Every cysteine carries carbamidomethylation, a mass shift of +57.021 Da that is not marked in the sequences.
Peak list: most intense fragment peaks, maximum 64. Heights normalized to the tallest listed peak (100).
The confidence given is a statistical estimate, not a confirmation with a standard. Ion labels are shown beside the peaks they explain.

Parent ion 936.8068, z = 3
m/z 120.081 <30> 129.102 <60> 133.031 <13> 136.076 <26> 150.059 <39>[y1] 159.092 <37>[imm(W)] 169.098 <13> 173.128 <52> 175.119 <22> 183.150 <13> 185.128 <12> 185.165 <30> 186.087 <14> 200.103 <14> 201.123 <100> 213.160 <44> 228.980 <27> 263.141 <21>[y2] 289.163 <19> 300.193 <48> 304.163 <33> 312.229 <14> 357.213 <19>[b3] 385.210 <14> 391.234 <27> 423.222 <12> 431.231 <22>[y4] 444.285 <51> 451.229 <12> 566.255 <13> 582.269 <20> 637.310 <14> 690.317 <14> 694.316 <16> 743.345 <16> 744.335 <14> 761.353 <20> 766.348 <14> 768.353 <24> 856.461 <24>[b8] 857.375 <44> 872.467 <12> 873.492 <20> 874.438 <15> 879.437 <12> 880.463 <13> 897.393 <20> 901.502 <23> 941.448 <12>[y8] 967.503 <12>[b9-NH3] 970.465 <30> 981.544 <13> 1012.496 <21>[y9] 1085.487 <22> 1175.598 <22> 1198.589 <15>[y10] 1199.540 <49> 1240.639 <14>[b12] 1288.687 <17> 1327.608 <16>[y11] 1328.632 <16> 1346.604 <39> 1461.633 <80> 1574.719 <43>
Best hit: IKDISLADQGQAQLEWAELHMPALM
Match probability: 0.90
Chemical formula: C124H198N32O38S2; Mass error: -0.0 ppm; Bond coverage: 10 of 24; Cleavage: one end was not made by the enzyme; Order not fixed by the main ion series: I1-D3, I4-D8, Q9-A12, Q13-L14, E18-M21, P22-A23

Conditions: Sample conditions: organism: Metallosphaera javensis; material: whole cells; treatment: none (host monoculture). The proteins had been digested by trypsin. The instrument was Orbitrap Exploris 480, and the fragmentation method was HCD.